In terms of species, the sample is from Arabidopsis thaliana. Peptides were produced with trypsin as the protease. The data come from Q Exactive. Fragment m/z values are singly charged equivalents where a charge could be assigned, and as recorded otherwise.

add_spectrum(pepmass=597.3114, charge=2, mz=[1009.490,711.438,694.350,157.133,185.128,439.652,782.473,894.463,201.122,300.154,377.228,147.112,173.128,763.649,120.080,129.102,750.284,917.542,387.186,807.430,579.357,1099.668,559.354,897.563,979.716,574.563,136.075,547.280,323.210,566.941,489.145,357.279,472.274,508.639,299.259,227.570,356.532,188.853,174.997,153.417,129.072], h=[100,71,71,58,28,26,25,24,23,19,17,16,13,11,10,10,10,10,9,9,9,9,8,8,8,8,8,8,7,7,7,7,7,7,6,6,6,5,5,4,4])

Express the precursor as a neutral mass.
Applying (m/z − 1.00728) × 2 yields 1192.608 Da.

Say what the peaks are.
y(1) (147.11), y(5) (547.28), y(6) (694.35), y(7) (807.43), y(8) (894.46), y(9) (1009.49), b(2) (185.13), b(3) (300.15), b(4) (387.19), y(1)-H2O (129.10), a(2) (157.13), int. SL-CO (173.13), int. SL (201.12), immonium F (120.08)

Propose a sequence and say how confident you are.
ALDSLFQQGSK
Confidence: confident
Not ruled out: none found

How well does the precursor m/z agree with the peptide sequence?
That is an error of -0.5 ppm, since the calculated m/z is 597.3117.

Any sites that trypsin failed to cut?
There are none.

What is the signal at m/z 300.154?
m/z 300.154 is assigned as b(3), that is, the first 3 residues (ALD), charge 1+.